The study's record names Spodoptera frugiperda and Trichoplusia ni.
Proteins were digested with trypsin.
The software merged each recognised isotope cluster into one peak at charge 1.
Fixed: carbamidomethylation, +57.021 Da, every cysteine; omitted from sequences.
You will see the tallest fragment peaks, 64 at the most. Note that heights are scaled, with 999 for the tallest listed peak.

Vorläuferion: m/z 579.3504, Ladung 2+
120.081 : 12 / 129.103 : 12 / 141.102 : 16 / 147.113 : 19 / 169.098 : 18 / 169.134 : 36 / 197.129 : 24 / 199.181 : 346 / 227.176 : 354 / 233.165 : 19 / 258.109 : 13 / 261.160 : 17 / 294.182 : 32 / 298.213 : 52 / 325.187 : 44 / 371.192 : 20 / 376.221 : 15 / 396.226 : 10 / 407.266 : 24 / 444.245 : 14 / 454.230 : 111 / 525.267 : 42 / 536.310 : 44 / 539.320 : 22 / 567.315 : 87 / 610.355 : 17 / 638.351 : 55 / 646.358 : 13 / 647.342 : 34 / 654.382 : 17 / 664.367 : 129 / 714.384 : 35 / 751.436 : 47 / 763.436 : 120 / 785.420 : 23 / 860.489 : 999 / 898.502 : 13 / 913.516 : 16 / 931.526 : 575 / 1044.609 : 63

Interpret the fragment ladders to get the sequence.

Converting the precursor at m/z 579.3504 (2+) to neutral mass gives 1156.686 Da.

In the y series, reading runs from the C-terminus and begins at water plus a proton (19.018):
y1 147.113: +128.095 = K
y2 294.182: +147.069 = F
y3 407.266: +113.084 = L/I
y4 536.310: +129.044 = E
y5 664.367: +128.057 = Q
y6 763.436: +99.069 = V
y7 860.489: +97.053 = P
y8 931.526: +71.037 = A
y9 1044.609: +113.083 = L/I
From the last y ion to the intact peptide (MH+): 113.08 = L/I

b series (read from the N-terminus; start 1.007, a proton):
b2 227.176: +226.169 = perhaps L/I + L/I
b3 298.213: +71.037 = A
b? 751.436: +453.223 = unidentified residues
From the last b ion to the whole peptide (MH+, less water): 388.25 = unidentified residues

It matches LLAPVQEIFK, which is 1156.686 Da by calculation. Caveat: nothing in these steps tells L from I.

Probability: 99%
Fragment ions: y1+ = 147.113, y2+ = 294.182, y3+ = 407.266, y4+ = 536.310, y5+ = 664.367, y6+ = 763.436, y7+ = 860.489, y8+ = 931.526, y9+ = 1044.609, b2+ = 227.176, b3+ = 298.213, b7+ = 751.436, y1-H2O+ = 129.103, y5-H2O+ = 646.358, y5-NH3+ = 647.342, y8-H2O+ = 913.516, a2+ = 199.181, internal AP-CO = 141.102, internal AP = 169.098, internal PV-CO = 169.134, internal PV = 197.129, internal IF-CO = 233.165, internal QE = 258.109, internal IF = 261.160, internal PVQ = 325.187, internal QEI = 371.192, internal APVQ = 396.226, internal PVQE = 454.230, internal PVQEI = 567.315, internal PVQEIF = 714.384, imm(F) = 120.081